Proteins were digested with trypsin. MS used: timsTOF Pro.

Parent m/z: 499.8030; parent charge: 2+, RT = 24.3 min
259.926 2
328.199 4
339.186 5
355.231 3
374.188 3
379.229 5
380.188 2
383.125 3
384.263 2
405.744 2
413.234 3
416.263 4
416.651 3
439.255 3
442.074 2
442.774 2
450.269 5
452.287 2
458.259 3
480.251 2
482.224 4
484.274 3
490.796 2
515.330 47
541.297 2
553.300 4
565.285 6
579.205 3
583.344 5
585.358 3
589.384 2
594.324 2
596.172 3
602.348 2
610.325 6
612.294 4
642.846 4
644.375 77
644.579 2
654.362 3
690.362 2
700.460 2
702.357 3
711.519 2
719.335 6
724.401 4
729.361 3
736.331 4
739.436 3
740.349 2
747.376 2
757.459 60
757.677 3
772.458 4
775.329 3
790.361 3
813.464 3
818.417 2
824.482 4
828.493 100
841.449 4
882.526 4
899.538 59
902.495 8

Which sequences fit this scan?
VAALEVQLR 99%

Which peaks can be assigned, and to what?
y7 at 828.493, y5 at 644.375, y6 at 757.459, y8 at 899.538, y4 at 515.330, y6 2+ at 379.229, b6 at 583.344, y8 2+ at 450.269, b8 at 824.482, y3 at 416.263, b4 at 355.231, b5 at 484.274, y6-H2O at 739.436, y7-H2O 2+ at 405.744, p-H2O 2+ at 490.796

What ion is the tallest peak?
What appears at m/z 828.493 is y7, namely the last 7 residues (ALEVQLR), charge 1+.

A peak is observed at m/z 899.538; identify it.
Ion y8 is the peak at m/z 899.538: the last 8 residues (AALEVQLR), charge 1+.